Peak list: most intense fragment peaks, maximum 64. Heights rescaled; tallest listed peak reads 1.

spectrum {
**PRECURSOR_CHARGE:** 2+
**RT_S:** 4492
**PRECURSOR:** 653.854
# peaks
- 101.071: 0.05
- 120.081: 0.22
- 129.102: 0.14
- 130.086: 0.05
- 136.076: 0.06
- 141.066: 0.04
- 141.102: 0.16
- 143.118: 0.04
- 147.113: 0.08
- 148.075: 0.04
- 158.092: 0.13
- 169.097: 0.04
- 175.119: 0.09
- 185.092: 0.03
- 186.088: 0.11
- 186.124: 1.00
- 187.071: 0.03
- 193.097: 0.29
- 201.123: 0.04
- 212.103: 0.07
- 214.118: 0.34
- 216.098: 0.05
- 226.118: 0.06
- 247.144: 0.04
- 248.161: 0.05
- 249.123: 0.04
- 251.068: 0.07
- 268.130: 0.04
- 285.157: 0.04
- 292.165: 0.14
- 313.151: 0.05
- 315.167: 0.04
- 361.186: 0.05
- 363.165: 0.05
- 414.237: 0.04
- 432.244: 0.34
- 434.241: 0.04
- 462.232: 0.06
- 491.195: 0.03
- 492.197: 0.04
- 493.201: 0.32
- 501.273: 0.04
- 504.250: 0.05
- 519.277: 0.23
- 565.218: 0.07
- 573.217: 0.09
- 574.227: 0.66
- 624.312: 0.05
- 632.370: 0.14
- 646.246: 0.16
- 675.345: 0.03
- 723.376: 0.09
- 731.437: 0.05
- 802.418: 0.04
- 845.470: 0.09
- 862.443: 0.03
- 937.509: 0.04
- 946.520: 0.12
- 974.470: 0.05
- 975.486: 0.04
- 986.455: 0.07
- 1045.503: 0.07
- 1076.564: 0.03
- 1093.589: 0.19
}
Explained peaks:
ion	m/z
y1 +K	147.113
y2 +T	248.161
y4 +PS	432.244
y5 +S	519.277
y7 +VI	731.437
y8 +N	845.470
y9 +T	946.520
y10 +F	1093.589
b2 +[+57.0215]-GV	214.118
b3 +F	361.186
b4 +T	462.232
b6 +NV	675.345
y1-H2O	129.102
y1-NH3	130.086
y4-H2O	414.237
y5-H2O	501.273
y10-NH3	1076.564
a2	186.124
a4	434.241
internal SP	185.092
internal IS	201.123
internal TN	216.098
internal VF	247.144
internal FT	249.123
internal TNV	315.167
internal FTN	363.165
imm. F	120.081
Match: [+57.0215]-GVFTNVISPSTK [0.70]
Neutral mass: 1305.693 Da

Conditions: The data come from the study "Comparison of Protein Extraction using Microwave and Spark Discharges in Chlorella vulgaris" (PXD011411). Derived from Chlorella vulgaris. Protease: trypsin. Spectra were recorded on Q Exactive using HCD fragmentation.